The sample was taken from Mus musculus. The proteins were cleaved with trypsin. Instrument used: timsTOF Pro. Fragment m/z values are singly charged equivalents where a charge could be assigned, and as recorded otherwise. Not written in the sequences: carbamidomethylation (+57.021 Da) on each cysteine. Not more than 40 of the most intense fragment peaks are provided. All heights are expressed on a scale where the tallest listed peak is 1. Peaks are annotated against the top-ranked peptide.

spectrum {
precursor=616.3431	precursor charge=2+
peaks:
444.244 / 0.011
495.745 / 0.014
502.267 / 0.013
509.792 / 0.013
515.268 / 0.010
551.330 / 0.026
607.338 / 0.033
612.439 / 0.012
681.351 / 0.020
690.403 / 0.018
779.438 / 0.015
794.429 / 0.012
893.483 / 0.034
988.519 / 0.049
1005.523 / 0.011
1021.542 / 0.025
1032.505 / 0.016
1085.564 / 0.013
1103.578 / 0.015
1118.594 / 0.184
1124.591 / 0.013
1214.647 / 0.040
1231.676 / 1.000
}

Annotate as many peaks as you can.
502.267 y9-H2O^2; 551.330 y5; 607.338 p-H2O^2; 681.351 b6; 779.438 y7; 893.483 y8; 988.519 b9; 1021.542 y9; 1085.564 b10; 1118.594 y10; 1231.676 p

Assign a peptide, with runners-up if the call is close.
LPQNDLLGHPK
Probability correct: 90%
Runners-up: IPQNDLLGHPK (10%)
These differ only by I and L, which have the same mass.

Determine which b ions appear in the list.
b6, b9 and b10.